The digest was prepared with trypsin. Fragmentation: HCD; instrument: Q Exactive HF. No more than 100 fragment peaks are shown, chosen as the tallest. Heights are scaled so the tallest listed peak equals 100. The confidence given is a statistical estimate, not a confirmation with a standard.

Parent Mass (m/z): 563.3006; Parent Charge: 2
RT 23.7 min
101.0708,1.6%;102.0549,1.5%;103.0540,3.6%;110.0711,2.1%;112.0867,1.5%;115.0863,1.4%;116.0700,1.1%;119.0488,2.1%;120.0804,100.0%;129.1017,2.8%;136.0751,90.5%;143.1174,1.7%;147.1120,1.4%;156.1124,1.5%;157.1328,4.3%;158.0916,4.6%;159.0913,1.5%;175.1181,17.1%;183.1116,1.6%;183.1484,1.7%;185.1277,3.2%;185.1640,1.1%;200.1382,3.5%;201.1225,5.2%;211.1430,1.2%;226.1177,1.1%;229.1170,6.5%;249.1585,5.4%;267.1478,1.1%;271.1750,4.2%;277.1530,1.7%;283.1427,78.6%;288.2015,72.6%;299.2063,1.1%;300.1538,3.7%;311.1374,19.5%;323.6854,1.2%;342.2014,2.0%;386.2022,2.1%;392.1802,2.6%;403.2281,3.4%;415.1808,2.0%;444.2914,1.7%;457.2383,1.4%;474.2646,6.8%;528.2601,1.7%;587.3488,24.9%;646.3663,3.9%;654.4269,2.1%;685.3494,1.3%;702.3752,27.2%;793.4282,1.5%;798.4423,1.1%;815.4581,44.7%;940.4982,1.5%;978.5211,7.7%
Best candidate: FYLDLADLR (confidence 99%)
Modifications: none; Theoretical neutral mass: 1124.5866 Da; Precursor error: +0.0 ppm; Bond coverage: 8 of 8; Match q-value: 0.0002; Order not shown by the fragments: none
Fragment annotation: imm(R-NH3) at 112.0867, imm(F) at 120.0804, imm(Y) at 136.0751, LA-CO internal at 157.1328, y1-NH3 at 158.0916, y1 at 175.1181, LA internal at 185.1277, LD-CO internal at 201.1225, LD internal at 229.1170, YL-CO internal at 249.1585, y2-NH3 at 271.1750, YL internal at 277.1530, a2 at 283.1427, y2 at 288.2015, DLA internal at 300.1538, b2 at 311.1374, LDL internal at 342.2014, y3-NH3 at 386.2022, YLD internal at 392.1802, y3 at 403.2281, DLAD internal at 415.1808, y4-NH3 at 457.2383, y4 at 474.2646, y5 at 587.3488, y6-NH3 at 685.3494, y6 at 702.3752, y7 at 815.4581, y8 at 978.5211